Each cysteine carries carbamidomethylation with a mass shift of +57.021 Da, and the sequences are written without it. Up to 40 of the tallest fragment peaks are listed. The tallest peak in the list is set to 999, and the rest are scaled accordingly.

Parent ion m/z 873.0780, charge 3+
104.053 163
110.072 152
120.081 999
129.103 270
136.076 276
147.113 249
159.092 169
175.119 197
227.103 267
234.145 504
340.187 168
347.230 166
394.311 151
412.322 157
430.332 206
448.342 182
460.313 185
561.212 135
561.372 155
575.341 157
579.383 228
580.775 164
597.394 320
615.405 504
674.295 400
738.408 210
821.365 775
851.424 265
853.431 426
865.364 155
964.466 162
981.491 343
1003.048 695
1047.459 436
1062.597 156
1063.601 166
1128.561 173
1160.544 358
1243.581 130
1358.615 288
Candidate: MYEHLFPELVDDFQDYDLISK - 99%
Mods: none | Theoretical neutral mass: 2616.2094 Da | Bonds covered: 16 of 20 | Protein match: Cytosolic carboxypeptidase 1 (AGTPBP1, Q9UPW5) | Protein's organism: Homo sapiens | Precursor neutral mass: 2616.212 Da
Identified fragments:
104.053 163 M immonium
110.072 152 H immonium
120.081 999 F immonium
129.103 270 y1-H2O
136.076 276 Y immonium
147.113 249 y1
159.092 169 unknown
175.119 197 unknown
227.103 267 internal PE
234.145 504 y2
340.187 168 internal PEL
347.230 166 y3
394.311 151 unknown
412.322 157 unknown
430.332 206 unknown
448.342 182 unknown
460.313 185 y4
561.212 135 b4
561.372 155 unknown
575.341 157 y5
579.383 228 unknown
580.775 164 b9++
597.394 320 unknown
615.405 504 unknown
674.295 400 b5
738.408 210 y6
821.365 775 b6
851.424 265 unknown
853.431 426 y7
865.364 155 unknown
964.466 162 y8-NH3
981.491 343 y8
1003.048 695 unknown
1047.459 436 b8
1062.597 156 unknown
1063.601 166 unknown
1128.561 173 y9
1160.544 358 b9
1243.581 130 y10
1358.615 288 y11

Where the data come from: The sample was taken from Homo sapiens. Conditions of this sample: material: bladder tissue; method: LC-MS/MS, Q Exactive HF. Protease for the digest: trypsin. The technique used to fragment the peptides was HCD.